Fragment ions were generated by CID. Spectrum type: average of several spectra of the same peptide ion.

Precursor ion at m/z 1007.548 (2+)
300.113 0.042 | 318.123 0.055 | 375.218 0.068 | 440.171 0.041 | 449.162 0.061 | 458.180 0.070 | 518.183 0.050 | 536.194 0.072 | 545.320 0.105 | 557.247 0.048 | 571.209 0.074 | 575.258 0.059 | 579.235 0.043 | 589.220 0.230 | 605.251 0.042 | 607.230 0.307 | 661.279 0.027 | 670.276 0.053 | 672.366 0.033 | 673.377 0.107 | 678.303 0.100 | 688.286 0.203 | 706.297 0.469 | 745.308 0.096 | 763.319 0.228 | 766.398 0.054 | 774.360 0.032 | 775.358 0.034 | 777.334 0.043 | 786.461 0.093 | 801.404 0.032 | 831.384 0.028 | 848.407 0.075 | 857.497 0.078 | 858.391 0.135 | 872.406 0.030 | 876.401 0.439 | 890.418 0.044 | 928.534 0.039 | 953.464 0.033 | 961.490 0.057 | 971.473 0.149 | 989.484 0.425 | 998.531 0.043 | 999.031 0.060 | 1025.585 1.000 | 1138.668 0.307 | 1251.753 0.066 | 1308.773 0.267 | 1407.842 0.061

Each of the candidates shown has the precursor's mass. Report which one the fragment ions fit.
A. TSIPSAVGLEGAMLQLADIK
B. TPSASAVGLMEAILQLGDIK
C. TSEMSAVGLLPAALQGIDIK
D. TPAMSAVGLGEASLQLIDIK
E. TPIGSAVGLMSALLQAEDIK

TSEMSAVGLLPAALQGIDIK, labeled C. The b and y ion matches total 1 for A, 5 for B, 19 for C, 1 for D and 1 for E.

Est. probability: 99%
Ions assigned:
y10 1025.585
b7 706.297
b9 876.401
b10 989.484
b6 607.230
y11 1138.668
y13 1308.773
b6-18 589.220
b8 763.319
b7-18 688.286
b10-18 971.473
b9-18 858.391
y6 673.377
y5 545.320
a7 678.303
b8-18 745.308
y7 786.461
y8 857.497
a9 848.407
b5 536.194
y3 375.218
y12 1251.753
y14 1407.842
b4 449.162
precursor-18^2+ iso1 999.031
a10 961.490
b3 318.123
b5-18 518.183
a6 579.235
precursor-18^2+ 998.531
b3-18 300.113
y9 928.534